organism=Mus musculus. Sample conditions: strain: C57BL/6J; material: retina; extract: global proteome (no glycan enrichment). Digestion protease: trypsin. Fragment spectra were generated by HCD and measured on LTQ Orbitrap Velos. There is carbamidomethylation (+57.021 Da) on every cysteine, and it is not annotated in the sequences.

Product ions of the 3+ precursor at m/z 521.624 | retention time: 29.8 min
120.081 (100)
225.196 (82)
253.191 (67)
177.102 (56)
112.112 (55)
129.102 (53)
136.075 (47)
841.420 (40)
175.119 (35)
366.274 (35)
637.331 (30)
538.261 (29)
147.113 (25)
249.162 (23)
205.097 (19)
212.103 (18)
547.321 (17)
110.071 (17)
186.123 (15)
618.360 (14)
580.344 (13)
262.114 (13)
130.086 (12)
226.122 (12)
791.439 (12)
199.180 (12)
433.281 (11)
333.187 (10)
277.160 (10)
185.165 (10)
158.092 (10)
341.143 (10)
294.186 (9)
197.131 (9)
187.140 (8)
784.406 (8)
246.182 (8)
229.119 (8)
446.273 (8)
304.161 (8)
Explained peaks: 112.112 [a1], 120.081 [F immonium], 129.102 [y1-H2O], 130.086 [y1-NH3], 136.075 [Y immonium], 147.113 [y1], 186.123 [int(GK)], 212.103 [int(NP)], 225.196 [a2], 253.191 [b2], 341.143 [int(ENP)], 366.274 [b3], 433.281 [y4], 580.344 [y5], 791.439 [y7]
Shortlist:
  [+26.0157]-IILYENPNFTGKK | 85%
Mods: an acetaldehyde adduct on the N-terminus
Backbone bonds with an ion: 6 of 12
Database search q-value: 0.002
Protein match: Beta-crystallin B2 (Crybb2, P62696)
Location: 109-121
Neutral mass: 1561.850 Da
Residues whose order the peaks leave open: I1-I2, Y4-N6, P7-N8, T10-K12